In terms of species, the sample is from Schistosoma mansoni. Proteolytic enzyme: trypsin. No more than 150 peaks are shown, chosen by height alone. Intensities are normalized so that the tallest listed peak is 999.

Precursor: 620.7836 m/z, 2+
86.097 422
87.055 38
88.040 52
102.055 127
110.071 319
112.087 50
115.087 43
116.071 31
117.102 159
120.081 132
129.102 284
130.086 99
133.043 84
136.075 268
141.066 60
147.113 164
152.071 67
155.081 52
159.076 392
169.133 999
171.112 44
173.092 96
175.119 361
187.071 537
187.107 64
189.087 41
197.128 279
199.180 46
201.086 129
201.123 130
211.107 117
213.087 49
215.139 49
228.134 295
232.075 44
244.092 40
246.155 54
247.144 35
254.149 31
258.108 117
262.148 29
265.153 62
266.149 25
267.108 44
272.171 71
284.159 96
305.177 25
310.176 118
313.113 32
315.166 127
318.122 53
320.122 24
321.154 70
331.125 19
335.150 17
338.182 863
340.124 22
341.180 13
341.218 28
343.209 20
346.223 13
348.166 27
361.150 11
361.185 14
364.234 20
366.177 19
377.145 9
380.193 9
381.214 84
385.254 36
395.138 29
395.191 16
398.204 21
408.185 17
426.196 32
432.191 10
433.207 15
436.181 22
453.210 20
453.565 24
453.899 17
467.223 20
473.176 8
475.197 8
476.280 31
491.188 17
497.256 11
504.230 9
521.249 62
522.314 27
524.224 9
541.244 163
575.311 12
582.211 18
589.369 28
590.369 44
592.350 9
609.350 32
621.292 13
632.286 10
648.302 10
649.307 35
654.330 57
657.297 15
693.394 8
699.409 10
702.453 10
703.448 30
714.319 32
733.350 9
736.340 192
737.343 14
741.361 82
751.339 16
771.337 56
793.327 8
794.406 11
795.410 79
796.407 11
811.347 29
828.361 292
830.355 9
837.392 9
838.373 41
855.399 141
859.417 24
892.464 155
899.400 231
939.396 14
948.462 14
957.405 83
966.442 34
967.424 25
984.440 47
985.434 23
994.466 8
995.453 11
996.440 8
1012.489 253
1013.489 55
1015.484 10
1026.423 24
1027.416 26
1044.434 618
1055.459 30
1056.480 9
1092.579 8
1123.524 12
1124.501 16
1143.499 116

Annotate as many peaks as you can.
88.040 imm D; 102.055 imm E; 112.087 imm R-NH3; 120.081 imm F; 136.075 imm Y; 169.133 a2; 175.119 y1; 197.128 b2; 244.092 int EGG; 266.149 b3-H2O; 284.159 b3; 320.122 int GFD; 321.154 y2-NH3; 331.125 int SEGG; 338.182 y2; 377.145 int GGFD; 395.191 b4-H2O; 436.181 y3-NH3; 453.210 y3; 657.297 y5; 714.319 y6; 771.337 y7; 828.361 y8; 939.396 y9-H2O; 957.405 y9; 1026.423 y10-H2O; 1027.416 y10-NH3; 1044.434 y10; 1143.499 y11

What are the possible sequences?
PVSEGGGGFDYR
Est. probability: 0.99

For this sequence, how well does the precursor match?
Calculated m/z 620.7833 implies an error of +0.5 ppm.

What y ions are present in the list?
y1, y2, y3, y5, y6, y7, y8, y9, y10 and y11.

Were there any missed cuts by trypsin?
None were missed.

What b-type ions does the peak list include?
b2 and b3.